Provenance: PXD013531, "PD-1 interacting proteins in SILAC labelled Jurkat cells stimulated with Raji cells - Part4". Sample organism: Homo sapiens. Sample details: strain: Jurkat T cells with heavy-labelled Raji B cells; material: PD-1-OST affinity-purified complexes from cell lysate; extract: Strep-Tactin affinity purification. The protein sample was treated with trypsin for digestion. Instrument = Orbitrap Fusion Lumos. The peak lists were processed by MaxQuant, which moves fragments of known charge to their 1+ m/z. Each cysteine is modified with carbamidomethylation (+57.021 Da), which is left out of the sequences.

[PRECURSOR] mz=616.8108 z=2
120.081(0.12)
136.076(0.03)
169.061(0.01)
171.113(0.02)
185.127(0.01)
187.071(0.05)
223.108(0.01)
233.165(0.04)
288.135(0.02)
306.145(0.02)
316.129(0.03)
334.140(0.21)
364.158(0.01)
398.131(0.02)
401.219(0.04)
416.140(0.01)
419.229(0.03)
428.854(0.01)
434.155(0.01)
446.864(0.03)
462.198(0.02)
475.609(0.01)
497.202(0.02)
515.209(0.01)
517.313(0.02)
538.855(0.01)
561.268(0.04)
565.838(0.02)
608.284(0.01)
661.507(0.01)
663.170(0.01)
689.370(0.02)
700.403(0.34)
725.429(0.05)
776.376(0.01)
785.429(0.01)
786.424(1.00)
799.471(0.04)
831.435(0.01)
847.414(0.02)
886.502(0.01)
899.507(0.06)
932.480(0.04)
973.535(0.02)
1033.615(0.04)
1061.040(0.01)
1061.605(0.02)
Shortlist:
1. DGSSSVPLSFAR[+10.0083] (0.85)
PTMs: a heavy SILAC label on R12
Chemical formula: C46[13C]6H83N11[15N]4O19
Monoisotopic mass: 1231.6072 Da
Matched intensity: 25%
Bonds covered: 5 of 11
Taxon: Homo sapiens
Peak identities:
120.08	immonium F
185.13	y1+
288.14	int SFA-H2O
306.15	int SFA
416.14	b5-H2O+
419.23	int LSFA
434.16	b5+
515.21	b6-H2O+
700.40	y6+
799.47	y7+
886.50	y8+
973.54	y9+